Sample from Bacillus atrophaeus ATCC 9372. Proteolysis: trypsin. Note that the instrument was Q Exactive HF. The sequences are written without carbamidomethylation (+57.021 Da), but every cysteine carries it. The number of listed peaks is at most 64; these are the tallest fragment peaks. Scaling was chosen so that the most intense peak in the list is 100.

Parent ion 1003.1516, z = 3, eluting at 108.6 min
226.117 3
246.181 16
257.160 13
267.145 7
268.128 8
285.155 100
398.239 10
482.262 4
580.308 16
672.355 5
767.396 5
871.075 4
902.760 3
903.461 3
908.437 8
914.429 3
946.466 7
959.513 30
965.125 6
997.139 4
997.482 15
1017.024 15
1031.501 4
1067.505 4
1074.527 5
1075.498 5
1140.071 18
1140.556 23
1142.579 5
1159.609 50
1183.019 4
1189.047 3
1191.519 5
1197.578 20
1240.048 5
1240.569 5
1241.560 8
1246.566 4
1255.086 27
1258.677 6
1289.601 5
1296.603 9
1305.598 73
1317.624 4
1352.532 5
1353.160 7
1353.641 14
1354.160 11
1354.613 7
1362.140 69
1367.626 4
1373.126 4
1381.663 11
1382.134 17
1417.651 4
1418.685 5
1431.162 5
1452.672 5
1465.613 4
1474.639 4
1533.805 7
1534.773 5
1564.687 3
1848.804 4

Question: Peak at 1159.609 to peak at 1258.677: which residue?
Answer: Taking the difference yields 99.068, in agreement with valine (V), residue mass 99.068.

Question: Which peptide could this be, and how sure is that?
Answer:
1) NGLLTDDMDDLRDFQVPYARPAEEVK	0.99

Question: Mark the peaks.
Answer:
mz,ion
246.181,y2
672.355,y6
1159.609,y10
580.308,y10 2+
1258.677,y11
1533.805,y13
767.396,y13 2+
959.513,y16 2+
1017.024,y17 2+
1074.527,y18 2+
1140.071,y19 2+
1197.578,y20 2+
1255.086,y21 2+
1305.598,y22 2+
1362.140,y23 2+
908.437,y23 3+
1418.685,y24 2+
285.155,b3
398.239,b4
1474.639,b13
1381.663,b24 2+
1431.162,b25 2+
1142.579,y10-NH3
1189.047,y20-NH3 2+
1246.566,y21-NH3 2+
1296.603,y22-H2O 2+
1353.160,y23-H2O 2+
1353.641,y23-NH3 2+
267.145,b3-H2O
268.128,b3-NH3
482.262,b5-NH3
1373.126,b24-NH3 2+
257.160,a3
997.139,parent-H2O 3+
997.482,parent-NH3 3+